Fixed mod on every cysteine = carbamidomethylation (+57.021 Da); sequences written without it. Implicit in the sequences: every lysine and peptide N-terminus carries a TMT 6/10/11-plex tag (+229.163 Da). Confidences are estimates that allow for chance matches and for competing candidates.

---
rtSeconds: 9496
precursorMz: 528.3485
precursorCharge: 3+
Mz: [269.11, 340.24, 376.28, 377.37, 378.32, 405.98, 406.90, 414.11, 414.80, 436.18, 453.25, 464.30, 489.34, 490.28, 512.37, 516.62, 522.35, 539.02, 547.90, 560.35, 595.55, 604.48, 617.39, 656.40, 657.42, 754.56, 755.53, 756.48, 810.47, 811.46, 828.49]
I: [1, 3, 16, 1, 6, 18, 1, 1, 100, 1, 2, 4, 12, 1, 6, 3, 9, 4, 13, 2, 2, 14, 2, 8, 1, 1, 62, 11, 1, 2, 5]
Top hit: SLLLVPNGALK 0.99
Modifications: only the fixed ones
Calculated mass: 1582.0224 Da
Error: +0.8 ppm
Matched intensity: 87%
Cleavages seen: 6 of 10
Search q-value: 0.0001
Source protein: COMM domain-containing protein 7 (COMMD7, Q86VX2)
Measured neutral mass: 1582.024 Da
Residues the ladder does not order: S1-L4, P6-N7
Peaks accounted for: 376.28 y1; 377.37 y1 M+1; 378.32 b5(2+); 414.80 y6(2+); 464.30 y7(2+); 489.34 y2; 490.28 y2 M+1; 522.35 precursor-18(3+); 539.02 b9-18(2+); 547.90 b9(2+); 560.35 y3; 595.55 b10-18(2+); 604.48 b10(2+); 617.39 y4; 656.40 b4; 657.42 b4 M+1; 755.53 b5; 756.48 b5 M+1; 828.49 y6

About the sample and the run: The sample was taken from Homo sapiens. The sample: run type: fraction series; strain: Jurkat; material: cells; health: T-cell acute lymphoblastic leukemia cell line; time: 4 hours; tmt channels: vehicle (DMSO) x3, ALV1 1 µM, ALV2 1 µM; fraction: 6. enzyme=trypsin. Fragmentation: CID; instrument: Orbitrap Fusion Lumos. The fragment scans are low resolution (about ±0.5 m/z).